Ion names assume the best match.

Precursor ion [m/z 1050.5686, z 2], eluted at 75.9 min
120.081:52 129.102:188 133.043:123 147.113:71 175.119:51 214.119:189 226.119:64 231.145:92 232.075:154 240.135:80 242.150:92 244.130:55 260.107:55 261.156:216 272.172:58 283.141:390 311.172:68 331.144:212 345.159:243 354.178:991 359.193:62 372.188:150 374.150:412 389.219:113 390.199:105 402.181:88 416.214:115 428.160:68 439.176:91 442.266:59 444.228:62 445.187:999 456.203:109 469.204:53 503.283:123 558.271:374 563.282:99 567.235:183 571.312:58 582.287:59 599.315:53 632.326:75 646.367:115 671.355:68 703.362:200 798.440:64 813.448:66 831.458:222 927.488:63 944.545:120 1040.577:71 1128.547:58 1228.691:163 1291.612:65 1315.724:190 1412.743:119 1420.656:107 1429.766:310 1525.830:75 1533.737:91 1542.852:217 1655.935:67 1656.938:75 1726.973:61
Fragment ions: y1-H2O at 129.102 | imm. C(cam) at 133.043 | y1 at 147.113 | b2 at 214.119 | C[Carbamidomethyl]A internal at 232.075 | y2-NH3 at 244.130 | VC[Carbamidomethyl] internal at 260.107 | y2 at 261.156 | VC[Carbamidomethyl]A internal at 331.144 | C[Carbamidomethyl]AL internal at 345.159 | y3-H2O at 372.188 | b3 at 374.150 | y3 at 390.199 | IKAE internal at 442.266 | VC[Carbamidomethyl]AL internal at 444.228 | b4 at 445.187 | y4 at 503.283 | b5 at 558.271 | y5 at 632.326 | b6 at 671.355 | y6 at 703.362 | y7-H2O at 813.448 | y7 at 831.458 | y8 at 944.545 | y12 at 1228.691 | y13 at 1315.724 | y14-NH3 at 1412.743 | y14 at 1429.766 | y15-NH3 at 1525.830 | y15 at 1542.852 | y16 at 1655.935 | y16 iso1 at 1656.938 | y17 at 1726.973
Call: [Carbamyl]-AVC[Carbamidomethyl]ALLNSGGGIIKAEIENK
Reliability: highly likely
Modifications: carbamylation on the N-terminus and carbamidomethylation on C3
Source protein: Schlafen family member 5 (SLFN5, Q08AF3)
Residues: 46-65
Protein's organism: Homo sapiens
Neutral mass: 2099.123 Da
Residues the ladder does not order: A1-V2, G9-I12

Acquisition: Organism of origin: Homo sapiens. Experimental condition: clinical group: histologically normal; time: adult; material: natural killer cells; extract: basic reversed-phase peptide fractionation; method: basic reversed-phase fractionation, LTQ Orbitrap Elite; fraction: 27. Digested with trypsin. Fragmentation = HCD.